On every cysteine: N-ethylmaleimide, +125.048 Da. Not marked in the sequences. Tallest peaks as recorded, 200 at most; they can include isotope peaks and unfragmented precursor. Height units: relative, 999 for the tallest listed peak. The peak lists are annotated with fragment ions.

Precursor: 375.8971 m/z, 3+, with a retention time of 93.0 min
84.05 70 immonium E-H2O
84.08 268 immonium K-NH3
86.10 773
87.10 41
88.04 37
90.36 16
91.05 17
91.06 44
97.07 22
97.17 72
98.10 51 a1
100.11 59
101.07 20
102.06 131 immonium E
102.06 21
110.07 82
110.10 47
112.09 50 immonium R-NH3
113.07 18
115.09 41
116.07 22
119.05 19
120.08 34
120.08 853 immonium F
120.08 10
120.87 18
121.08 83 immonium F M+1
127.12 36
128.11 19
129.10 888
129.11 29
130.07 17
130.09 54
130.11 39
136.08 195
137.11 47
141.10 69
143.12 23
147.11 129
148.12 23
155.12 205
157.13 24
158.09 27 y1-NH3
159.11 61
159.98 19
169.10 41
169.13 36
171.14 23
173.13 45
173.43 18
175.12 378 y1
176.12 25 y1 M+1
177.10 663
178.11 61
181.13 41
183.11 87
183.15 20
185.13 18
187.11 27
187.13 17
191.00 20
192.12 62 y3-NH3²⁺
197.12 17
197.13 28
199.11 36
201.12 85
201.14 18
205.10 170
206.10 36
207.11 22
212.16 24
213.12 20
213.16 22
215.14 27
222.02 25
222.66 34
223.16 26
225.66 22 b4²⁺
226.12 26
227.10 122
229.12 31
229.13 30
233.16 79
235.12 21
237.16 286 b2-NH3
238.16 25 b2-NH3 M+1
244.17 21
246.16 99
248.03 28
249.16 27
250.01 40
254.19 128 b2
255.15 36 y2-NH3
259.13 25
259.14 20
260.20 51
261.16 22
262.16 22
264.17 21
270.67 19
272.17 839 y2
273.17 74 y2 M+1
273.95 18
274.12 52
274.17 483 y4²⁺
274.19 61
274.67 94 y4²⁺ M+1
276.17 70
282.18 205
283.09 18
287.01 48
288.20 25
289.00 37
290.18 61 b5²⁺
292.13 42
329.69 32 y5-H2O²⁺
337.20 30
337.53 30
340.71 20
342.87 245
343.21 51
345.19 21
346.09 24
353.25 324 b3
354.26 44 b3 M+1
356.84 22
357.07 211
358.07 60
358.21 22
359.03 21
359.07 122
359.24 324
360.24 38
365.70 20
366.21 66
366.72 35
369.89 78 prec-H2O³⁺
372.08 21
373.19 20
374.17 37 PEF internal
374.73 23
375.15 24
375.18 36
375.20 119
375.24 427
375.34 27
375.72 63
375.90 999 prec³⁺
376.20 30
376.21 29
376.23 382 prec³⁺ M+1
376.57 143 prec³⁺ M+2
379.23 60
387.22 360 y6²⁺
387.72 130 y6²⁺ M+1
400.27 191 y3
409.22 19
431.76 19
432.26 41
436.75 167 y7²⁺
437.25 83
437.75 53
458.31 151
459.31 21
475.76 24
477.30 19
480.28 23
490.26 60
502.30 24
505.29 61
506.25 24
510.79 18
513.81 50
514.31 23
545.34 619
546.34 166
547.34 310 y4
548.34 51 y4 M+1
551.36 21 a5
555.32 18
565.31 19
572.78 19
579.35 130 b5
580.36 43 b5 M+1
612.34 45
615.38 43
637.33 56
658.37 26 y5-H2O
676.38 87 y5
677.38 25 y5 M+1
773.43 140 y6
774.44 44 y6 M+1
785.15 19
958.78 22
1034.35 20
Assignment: [+26.0157]-VKVPEFKPR (0.85)
Bonds covered: 7 of 8 | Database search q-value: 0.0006 | From protein: E1 ubiquitin-activating enzyme (Uba1, Q8T0L3) | Residues: 929-937 | Protein's organism: Drosophila melanogaster | Observed mass: 1124.669 Da | Stretches of unproven order: V1-K2

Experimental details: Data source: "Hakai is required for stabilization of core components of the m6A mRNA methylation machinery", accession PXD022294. This one is from Drosophila melanogaster. Experimental condition: strain: S2R+; material: cells; genotype: control knockdown (lacZ dsRNA). Digestion: trypsin. For these measurements the instrument was Q Exactive Plus and fragmentation was done by HCD.